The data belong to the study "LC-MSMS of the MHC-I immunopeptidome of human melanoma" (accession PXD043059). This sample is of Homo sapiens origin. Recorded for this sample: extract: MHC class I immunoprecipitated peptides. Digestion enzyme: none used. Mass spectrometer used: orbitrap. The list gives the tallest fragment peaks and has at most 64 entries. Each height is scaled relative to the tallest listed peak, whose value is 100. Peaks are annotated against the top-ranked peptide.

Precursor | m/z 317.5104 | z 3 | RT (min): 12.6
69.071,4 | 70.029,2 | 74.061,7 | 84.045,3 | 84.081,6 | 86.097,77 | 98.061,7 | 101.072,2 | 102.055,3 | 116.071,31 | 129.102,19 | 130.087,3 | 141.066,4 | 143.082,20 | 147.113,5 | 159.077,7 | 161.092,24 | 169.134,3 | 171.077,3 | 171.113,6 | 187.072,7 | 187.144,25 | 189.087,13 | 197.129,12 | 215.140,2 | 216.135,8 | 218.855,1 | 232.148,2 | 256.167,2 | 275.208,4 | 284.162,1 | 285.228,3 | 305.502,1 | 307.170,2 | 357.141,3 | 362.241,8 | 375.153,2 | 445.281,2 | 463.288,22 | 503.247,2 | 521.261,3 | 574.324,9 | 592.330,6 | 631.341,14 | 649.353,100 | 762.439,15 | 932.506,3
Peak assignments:
147.113	y1
74.061	y1²⁺
275.208	y2
362.241	y3
463.288	y4
232.148	y4²⁺
592.330	y5
649.353	y6
762.439	y7
189.087	b2
129.102	y1-H2O
130.087	y1-NH3
445.281	y4-H2O
574.324	y5-H2O
631.341	y6-H2O
171.077	b2-H2O
284.162	b3-H2O
161.092	a2
159.077	int(GE-CO)
171.113	int(IG)
187.072	int(GE)
187.144	int(TI-CO)
197.129	int(TI-H2O)
215.140	int(TI)
216.135	int(SK)
375.153	int(GETS)
84.045	immonium E-H2O
84.081	immonium K-NH3
86.097	immonium L/I
102.055	immonium E
Candidates, best first:
  STIGETSKK 99%
PTMs: none
Precursor error: +1.4 ppm
Share of listed intensity explained: 82%
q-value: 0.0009
Source protein: Probable RNA-binding protein 23 (RBM23, Q86U06)
Location: 53-61
Species: Homo sapiens
Precursor neutral mass: 949.509 Da
Stretches of unproven order: S1-T2